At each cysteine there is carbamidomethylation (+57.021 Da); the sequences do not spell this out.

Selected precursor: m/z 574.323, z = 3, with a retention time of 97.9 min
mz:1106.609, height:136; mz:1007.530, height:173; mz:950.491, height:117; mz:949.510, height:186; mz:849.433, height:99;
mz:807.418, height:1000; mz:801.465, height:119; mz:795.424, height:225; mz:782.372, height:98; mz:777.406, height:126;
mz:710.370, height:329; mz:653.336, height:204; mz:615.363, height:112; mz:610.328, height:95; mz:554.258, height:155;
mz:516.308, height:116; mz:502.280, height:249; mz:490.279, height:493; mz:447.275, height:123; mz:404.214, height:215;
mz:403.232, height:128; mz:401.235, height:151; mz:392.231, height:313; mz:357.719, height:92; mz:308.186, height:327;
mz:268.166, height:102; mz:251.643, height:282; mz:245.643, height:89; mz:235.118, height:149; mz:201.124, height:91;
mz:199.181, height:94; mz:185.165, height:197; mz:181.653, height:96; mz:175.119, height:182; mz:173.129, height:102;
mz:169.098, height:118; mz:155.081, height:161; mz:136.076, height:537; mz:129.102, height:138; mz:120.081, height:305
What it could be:
1. PAVPHLVSLPGYPFAR, probability 99%
Modified residues: none
Chemical formula: C83H125N21O19
Calculated mass: 1719.9461 Da
Intensity explained: 77%
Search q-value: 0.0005
Taxon: Mycobacterium tuberculosis
Observed mass: 1719.947 Da
What each peak is: 807.418 y7, 136.076 Y immonium, 490.279 y4, 710.370 y6, 308.186 b6²⁺, 392.231 b8-H2O²⁺, 120.081 F immonium, 251.643 b5²⁺, 502.280 b5, 404.214 y7²⁺, 653.336 y5, 175.119 y1, 1007.530 y9, 155.081 int PG, 401.235 b8²⁺, 235.118 int PH, 1106.609 y10, 447.275 int VPHL, 801.465 b8, 169.098 b2, 615.363 b6, 173.129 int SL-CO, 268.166 b3, 357.719 b7²⁺, 201.124 int SL, 245.643 y4²⁺

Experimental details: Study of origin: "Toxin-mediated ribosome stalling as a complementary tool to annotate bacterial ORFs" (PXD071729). Origin (species): Mycobacterium tuberculosis H37Rv. Peptides were generated by digestion with trypsin. Note that the instrument was Orbitrap Eclipse.